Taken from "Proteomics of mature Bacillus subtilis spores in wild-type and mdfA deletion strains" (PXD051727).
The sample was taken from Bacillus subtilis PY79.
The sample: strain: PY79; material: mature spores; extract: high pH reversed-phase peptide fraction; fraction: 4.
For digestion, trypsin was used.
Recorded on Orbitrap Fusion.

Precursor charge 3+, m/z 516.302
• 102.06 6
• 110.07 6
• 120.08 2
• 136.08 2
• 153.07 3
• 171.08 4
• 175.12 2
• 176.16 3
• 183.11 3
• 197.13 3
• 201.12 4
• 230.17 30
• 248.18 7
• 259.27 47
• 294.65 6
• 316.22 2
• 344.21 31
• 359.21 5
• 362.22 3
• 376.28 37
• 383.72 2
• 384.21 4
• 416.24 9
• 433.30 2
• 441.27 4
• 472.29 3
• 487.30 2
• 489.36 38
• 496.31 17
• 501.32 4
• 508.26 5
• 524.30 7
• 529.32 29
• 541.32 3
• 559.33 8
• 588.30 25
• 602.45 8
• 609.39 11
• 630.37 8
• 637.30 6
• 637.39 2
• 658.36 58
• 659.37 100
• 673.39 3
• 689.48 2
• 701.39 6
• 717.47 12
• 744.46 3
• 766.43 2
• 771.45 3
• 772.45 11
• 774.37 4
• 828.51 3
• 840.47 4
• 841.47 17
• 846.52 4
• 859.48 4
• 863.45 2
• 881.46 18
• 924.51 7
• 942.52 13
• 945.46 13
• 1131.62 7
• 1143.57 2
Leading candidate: (+229.16)-NPM(+15.99)IEDILK(+229.16)
Confidence: 0.99
Alternative assignments: none in contention
PTMs: a TMT 6/10/11-plex tag on the N-terminus, oxidation on M3 and a TMT 6/10/11-plex tag on K9; Molecular formula: C63[13C]8H121N13[15N]2O20S; Species: Bacillus subtilis; Neutral mass: 1545.884 Da; Order not fixed by the main ion series: none
What each peak is: {"y(1)": 376.28, "y(2)": 489.36, "y(3)": 602.45, "y(4)": 717.47, "y(5)": 846.52, "b(1)": 344.21, "b(2)": 441.27, "b(3)": 588.30, "b(4)": 701.39, "b(6)": 945.46, "y(5)-H2O": 828.51, "b(3)-CH4SO": 524.30, "b(4)-CH4SO": 637.39, "b(5)-CH4SO": 766.43, "b(6)-CH4SO": 881.46, "a(1)": 316.22, "a(4)": 673.39, "immonium E": 102.06, "intact tag": 230.17}